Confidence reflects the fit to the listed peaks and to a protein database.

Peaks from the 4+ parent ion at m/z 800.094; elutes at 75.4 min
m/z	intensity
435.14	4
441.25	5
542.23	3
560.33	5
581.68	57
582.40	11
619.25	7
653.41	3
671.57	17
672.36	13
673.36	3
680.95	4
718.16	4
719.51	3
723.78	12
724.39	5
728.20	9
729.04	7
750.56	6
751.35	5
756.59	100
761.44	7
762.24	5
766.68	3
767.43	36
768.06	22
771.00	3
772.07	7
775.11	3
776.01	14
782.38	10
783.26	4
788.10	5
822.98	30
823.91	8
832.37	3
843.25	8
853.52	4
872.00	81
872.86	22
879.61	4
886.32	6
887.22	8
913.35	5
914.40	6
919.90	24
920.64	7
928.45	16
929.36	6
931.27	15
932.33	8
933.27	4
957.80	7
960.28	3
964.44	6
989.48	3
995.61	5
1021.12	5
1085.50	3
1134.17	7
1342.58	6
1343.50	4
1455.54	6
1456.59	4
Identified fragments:
y3: 435.14
b4: 441.25
b5: 542.23
y14^3: 581.68
b6-18: 653.41
b13^2: 728.20
y19^3: 756.59
y6: 761.44
b14-18^2: 768.06
precursor-98^4: 776.01
b7-18: 782.38
b7-18 iso1: 783.26
y14-98^2: 822.98
y14^2: 872.00
y15-98^2: 879.61
b8-18: 913.35
y15^2: 928.45
b8: 931.27
b8 iso1: 932.33
y17^2: 1021.12
y19^2: 1134.17
b12: 1342.58
b12 iso1: 1343.50
Possible sequences:
* VDIITEEMPENALPS[Phospho]DEDDKDPNDPYR - high
Mods: phosphorylation on S15
Molecular formula: C131H202N33O56PS
Theoretical neutral mass: 3196.3432 Da
Matched intensity: 58%
Cleavages seen: 8 of 26
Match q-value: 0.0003
Protein: AP-3 complex subunit delta-1 (Ap3d1, O54774)
Precursor neutral mass: 3196.347 Da
Stretches of unproven order: V1-I4, E6-M8, P9-E10, N11-A12, P14-D21, P22-D24, P25-R27

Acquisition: Organism(s): Mus musculus. Sample details: material: hippocampus; time: 9 months of age; extract: TiO2-enriched phosphopeptides. The proteins had been digested by trypsin. Acquisition details: instrument LTQ Orbitrap Elite, fragmentation CID. MS2 resolution: low (0.5 m/z tolerance).